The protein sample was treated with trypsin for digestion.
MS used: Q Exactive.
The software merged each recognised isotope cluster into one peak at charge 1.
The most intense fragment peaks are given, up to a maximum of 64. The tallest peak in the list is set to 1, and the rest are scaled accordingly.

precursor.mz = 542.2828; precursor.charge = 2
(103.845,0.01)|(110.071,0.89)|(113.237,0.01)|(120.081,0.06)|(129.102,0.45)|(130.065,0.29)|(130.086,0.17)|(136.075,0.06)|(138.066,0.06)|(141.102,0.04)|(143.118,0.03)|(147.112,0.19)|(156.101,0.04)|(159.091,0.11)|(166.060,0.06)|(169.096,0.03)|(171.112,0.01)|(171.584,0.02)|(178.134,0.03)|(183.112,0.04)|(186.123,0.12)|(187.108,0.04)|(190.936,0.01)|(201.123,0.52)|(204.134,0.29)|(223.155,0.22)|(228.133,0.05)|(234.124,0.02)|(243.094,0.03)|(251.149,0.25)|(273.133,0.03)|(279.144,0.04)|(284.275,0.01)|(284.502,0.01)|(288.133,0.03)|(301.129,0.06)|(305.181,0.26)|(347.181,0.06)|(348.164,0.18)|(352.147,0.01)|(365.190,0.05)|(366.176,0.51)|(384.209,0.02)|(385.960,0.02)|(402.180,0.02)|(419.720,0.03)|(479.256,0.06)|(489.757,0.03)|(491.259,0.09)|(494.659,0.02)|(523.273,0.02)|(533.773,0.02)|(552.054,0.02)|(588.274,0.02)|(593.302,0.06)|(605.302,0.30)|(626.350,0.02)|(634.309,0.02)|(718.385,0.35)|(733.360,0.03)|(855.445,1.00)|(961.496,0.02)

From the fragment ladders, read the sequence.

For the precursor at m/z 542.2828 in charge state 2+, the neutral mass is 1082.551 Da.

The y series goes from the C-terminus, and its starting value is water plus a proton (19.018):
y1 147.112: +128.094 = K
y2 204.134: +57.022 = G
y3 305.181: +101.047 = T
y4 491.259: +186.078 = W
y5 605.302: +114.043 = N
y6 718.385: +113.083 = L/I
y7 855.445: +137.060 = H
What remains between the final y ion and the whole peptide (MH+)? 228.11 = a gap (could be D + L/I, or E + V, in either order)

Here is the b series, read from the N-terminus and starting from a proton (1.007):
b ion 366.176: +365.169 = an unread stretch
b ion 479.256: +113.080 = L/I
b ion 593.302: +114.046 = N

Reading, N- to C-terminus: <228.11>HLNWTGK (unresolved stretches are given as masses). Leu and Ile weigh the same, so both are written L.

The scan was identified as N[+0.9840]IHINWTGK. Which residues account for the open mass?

N[+0.9840]I weighs 228.111, for the gap of 228.11.
Whole peptide: calculated 1082.551 Da, measured 1082.551.

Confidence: 98%
Assigned peaks: 855.445 is y7 | 110.071 is immonium H | 201.123 is a2 | 366.176 is b3 | 129.102 is y1-H2O | 718.385 is y6 | 605.302 is y5 | 204.134 is y2 | 305.181 is y3 | 251.149 is internal IH | 223.155 is internal IH-CO | 147.112 is y1 | 348.164 is b3-H2O | 130.086 is y1-NH3 | 186.123 is y2-H2O | 159.091 is immonium W | 491.259 is y4 | 593.302 is b5 | 301.129 is internal NW | 479.256 is b4 | 228.133 is internal IN | 365.190 is internal HIN | 187.108 is y2-NH3 | 273.133 is internal NW-CO | 288.133 is internal WT | 588.274 is y5-NH3 | 533.773 is prec-NH3²⁺